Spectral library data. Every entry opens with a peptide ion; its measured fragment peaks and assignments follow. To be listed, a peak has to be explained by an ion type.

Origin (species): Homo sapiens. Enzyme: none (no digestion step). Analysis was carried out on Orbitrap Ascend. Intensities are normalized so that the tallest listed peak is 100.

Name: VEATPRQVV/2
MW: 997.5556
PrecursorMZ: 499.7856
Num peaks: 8
201.124 100 a2
229.119 69 b2
598.367 24 y5
699.415 13 y6
752.436 5 y7-H2O
770.454 52 y7
782.421 5 b7
899.501 9 y8
Confidence in the match: 99%

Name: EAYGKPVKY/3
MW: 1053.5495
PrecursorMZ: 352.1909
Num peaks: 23
136.076 100 Imm-Y
169.134 10 int PV-CO
173.092 4 a2
182.081 10 y1
183.077 3 b2-H2O
186.124 20 int GK
197.129 6 int PV
221.092 1 int YG
228.171 4 int VK
293.150 5 y2-NH3
310.176 25 y2
317.700 1 y5++
325.224 13 int KPV
349.188 1 int YGK
382.246 2 int GKPV
409.244 4 y3
419.230 4 y7-NH3++
488.287 1 y4-H2O
506.298 48 y4
674.395 1 y6-NH3
691.414 22 y6
854.478 11 y7
925.510 2 y8
Confidence in the match: 99%

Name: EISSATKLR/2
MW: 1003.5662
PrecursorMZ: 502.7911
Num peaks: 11
175.119 31 y1
215.139 52 a2
338.212 8 y6++
381.728 22 y7++
438.269 6 y8++
493.785 78 precursor-H2O++
517.347 12 y4
571.272 9 b6-H2O
588.383 14 y5
675.413 20 y6
762.448 100 y7
Confidence in the match: 99%

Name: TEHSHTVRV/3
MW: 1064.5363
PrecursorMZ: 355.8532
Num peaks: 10
110.071 100 Imm-H
203.103 53 a2
340.696 30 y6-H2O++
349.702 24 y6++
373.256 34 y3
409.227 43 y7-H2O++
474.304 56 y4
611.364 42 y5
680.388 19 y6-H2O
698.397 78 y6
Confidence in the match: 99%